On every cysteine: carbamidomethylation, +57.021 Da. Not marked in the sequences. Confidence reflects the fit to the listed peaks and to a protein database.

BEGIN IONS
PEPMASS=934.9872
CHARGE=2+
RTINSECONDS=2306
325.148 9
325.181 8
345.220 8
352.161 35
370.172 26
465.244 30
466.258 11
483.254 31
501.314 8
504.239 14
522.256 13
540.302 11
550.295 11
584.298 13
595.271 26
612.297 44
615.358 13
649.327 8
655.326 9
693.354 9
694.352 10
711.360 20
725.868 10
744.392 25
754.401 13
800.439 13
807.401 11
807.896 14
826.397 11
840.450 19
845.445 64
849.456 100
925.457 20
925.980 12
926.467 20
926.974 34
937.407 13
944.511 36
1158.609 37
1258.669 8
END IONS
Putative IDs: {"GNPTIEVDVVTENGVLGR": "99%"}
Molecular formula: C79H133N23O29; Precursor error: -2.2 ppm
Annotated peaks:
m/z 345.220: y3+
m/z 501.314: y5+
m/z 615.358: y6+
m/z 744.392: y7+
m/z 845.445: y8+
m/z 944.511: y9+
m/z 1158.609: y11+
m/z 849.456: y16++
m/z 370.172: b4+
m/z 483.254: b5+
m/z 612.297: b6+
m/z 711.360: b7+
m/z 826.397: b8+
m/z 925.457: b9+
m/z 840.450: y16-H2O++
m/z 352.161: b4-H2O+
m/z 465.244: b5-H2O+
m/z 595.271: b6-NH3+
m/z 693.354: b7-H2O+
m/z 584.298: a6+
m/z 925.980: precursor-H2O++
m/z 926.467: precursor-NH3++
m/z 540.302: internal PTIEV
m/z 655.326: internal PTIEVD
m/z 926.974: precursor-NH3++ M+1

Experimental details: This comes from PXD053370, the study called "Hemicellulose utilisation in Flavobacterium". The specimen is from Flavobacterium sp. F52. Experimental condition: material: whole cells; medium: minimal A medium with glucose. Digestion of the proteins employed trypsin. Run on Orbitrap Fusion.